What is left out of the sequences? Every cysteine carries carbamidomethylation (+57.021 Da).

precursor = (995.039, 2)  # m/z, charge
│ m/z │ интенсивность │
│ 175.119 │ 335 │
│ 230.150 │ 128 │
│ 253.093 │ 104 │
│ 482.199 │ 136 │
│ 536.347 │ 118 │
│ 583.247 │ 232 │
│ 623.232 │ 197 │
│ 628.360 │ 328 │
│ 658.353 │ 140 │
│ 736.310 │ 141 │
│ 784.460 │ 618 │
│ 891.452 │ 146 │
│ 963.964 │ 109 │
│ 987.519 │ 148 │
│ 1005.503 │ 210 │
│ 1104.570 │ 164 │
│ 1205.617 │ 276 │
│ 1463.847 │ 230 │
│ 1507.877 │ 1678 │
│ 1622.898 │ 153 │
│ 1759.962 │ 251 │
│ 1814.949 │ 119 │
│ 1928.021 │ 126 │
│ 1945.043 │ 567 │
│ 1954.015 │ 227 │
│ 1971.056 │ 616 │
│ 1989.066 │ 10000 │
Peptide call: TQHDTPVLVVDRPGWIR (90%)
Chemical formula: C89H141N27O25 | Share of listed intensity explained: 81% | Protein: Coenzyme F420 biosynthesis-associated protein (SRIMR7_17320, A0ABY3Z0T5) | Protein positions: 76-92 | Residues the ladder does not order: T1-Q2, P6-D11, P13-I16
Peak labels: 175.119 y1, 628.360 y5, 784.460 y6, 1507.877 y13, 1622.898 y14, 1759.962 y15, 482.199 b4, 583.247 b5, 1205.617 b11, 1814.949 b16, 1989.066 prec

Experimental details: The sample originates from Streptomyces rimosus subsp. rimosus. Proteolysis: trypsin. What were the spectra measured on? Q Exactive HF. Where isotope peaks gave a fragment's charge, it was converted to its singly charged m/z.